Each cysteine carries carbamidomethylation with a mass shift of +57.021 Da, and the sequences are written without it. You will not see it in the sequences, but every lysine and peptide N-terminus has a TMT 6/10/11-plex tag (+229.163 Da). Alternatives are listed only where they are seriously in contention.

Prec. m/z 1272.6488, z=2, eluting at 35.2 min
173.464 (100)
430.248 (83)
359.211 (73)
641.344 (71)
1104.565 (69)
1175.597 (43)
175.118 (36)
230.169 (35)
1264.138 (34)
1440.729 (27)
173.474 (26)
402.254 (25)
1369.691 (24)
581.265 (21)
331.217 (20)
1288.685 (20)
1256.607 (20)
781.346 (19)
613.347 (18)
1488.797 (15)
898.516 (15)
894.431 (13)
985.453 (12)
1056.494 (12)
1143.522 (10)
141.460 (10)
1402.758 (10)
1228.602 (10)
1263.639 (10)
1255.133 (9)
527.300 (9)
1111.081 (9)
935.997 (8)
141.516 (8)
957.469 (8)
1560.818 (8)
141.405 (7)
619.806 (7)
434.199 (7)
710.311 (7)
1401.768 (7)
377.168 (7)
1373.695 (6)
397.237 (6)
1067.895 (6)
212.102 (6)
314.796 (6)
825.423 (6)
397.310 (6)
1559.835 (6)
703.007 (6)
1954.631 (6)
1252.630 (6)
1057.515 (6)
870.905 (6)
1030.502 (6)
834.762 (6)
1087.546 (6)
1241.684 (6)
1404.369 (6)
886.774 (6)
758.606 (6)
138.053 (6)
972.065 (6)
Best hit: EAPNPSCASLLAPLIAEFGSDR
Match confidence: very high
Modifications: only the fixed ones
Molecular formula: C108[13C]4H179N28[15N]O36S
Calculated monoisotopic mass: 2543.2893 Da
Explained intensity: 69%
Bonds covered: 17 of 21
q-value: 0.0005
Protein: CDP-diacylglycerol--glycerol-3-phosphate 3-phosphatidyltransferase (CTHT_0027700, G0S776)
Protein's organism: Chaetomium thermophilum
Precursor neutral mass: 2543.283 Da
Fragment ions: y1 (175.118); internal-PN (212.102); tag ion (230.169); a1 (331.217); b1 (359.211); a2 (402.254); b2 (430.248); y4 (434.199); b3 (527.300); y5 (581.265); a4 (613.347); b4 (641.344); y6 (710.311); y7 (781.346); b6 (825.423); y8 (894.431); a7 (957.469); b7 (985.453); b8 (1056.494); y10-NH3 (1087.546); y10 (1104.565); b9 (1143.522); y11 (1175.597); b10 (1256.607); prec-H2O(2+) (1263.639); prec-NH3(2+) (1264.138); y12 (1288.685); b11 (1369.691); y13 (1401.768); b12 (1440.729); y14 (1488.797); y15 (1559.835)

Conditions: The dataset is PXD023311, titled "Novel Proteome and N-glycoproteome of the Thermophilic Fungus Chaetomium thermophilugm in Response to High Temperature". The sample was prepared from Thermochaetoides thermophila. Recorded for this sample: strain: CGMCC 3.17990; material: mycelium; medium: CCM medium; time: 3 days growth; temperature: 30, 50 and 55 °C mixed in one TMT set; fraction: 5. Digestion enzyme: trypsin. Note that the data were acquired on Q Exactive Plus with HCD fragmentation.